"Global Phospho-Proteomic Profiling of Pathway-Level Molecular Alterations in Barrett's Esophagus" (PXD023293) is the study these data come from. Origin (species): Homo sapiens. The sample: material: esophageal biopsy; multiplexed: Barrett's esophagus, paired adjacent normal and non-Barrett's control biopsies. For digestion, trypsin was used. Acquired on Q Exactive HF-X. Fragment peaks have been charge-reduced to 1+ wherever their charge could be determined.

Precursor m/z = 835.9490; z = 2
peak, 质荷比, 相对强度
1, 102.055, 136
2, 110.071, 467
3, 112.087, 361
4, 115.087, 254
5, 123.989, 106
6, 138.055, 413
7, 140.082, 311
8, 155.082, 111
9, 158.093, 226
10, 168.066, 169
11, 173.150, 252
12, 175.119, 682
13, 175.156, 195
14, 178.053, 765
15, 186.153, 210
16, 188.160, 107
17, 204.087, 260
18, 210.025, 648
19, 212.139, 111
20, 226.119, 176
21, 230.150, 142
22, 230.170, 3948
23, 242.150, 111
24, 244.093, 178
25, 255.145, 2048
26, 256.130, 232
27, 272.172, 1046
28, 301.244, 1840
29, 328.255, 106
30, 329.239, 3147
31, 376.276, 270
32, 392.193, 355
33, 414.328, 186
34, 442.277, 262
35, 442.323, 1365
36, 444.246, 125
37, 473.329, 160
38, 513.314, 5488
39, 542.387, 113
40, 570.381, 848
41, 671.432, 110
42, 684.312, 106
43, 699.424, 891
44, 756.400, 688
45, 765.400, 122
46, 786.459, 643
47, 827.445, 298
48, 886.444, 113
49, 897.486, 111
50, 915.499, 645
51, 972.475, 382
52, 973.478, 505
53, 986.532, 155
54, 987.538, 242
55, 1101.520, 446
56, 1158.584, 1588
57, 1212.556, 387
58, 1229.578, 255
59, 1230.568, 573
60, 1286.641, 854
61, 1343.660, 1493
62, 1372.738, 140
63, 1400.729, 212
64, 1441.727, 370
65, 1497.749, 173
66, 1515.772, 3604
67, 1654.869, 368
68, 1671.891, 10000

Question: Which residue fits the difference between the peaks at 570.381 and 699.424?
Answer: Spacing 129.043 -> glutamate (E), residue mass 129.043.

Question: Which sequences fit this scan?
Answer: [TMT6plex]-VIQESEAGDAGLPR (very strong, 99%)

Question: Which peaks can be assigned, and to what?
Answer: y5+ = 513.31, cleaved tag = 230.17, b1+ = 329.24, y2-NH3+ = 255.15, a1+ = 301.24, b9+ = 1158.58, b2+ = 442.32, y2+ = 272.17, b4+ = 699.42, b11+ = 1286.64, b3+ = 570.38, y8+ = 756.40, y1+ = 175.12, b6+ = 915.50, b5+ = 786.46, y11+ = 1101.52, y12-NH3+ = 1212.56, y10+ = 972.48, immonium R-NH3 = 112.09, y4+ = 442.28, y12+ = 1229.58, y1-NH3+ = 158.09, a2+ = 414.33, AGD internal = 244.09, b7+ = 986.53, immonium E = 102.06, a3+ = 542.39, IQ internal = 242.15, b6-H2O+ = 897.49, a4+ = 671.43

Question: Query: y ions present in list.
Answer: y1, y2, y4, y5, y8, y10, y11 and y12.

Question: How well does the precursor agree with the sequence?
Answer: Calculated m/z 835.9492 implies an error of -0.2 ppm.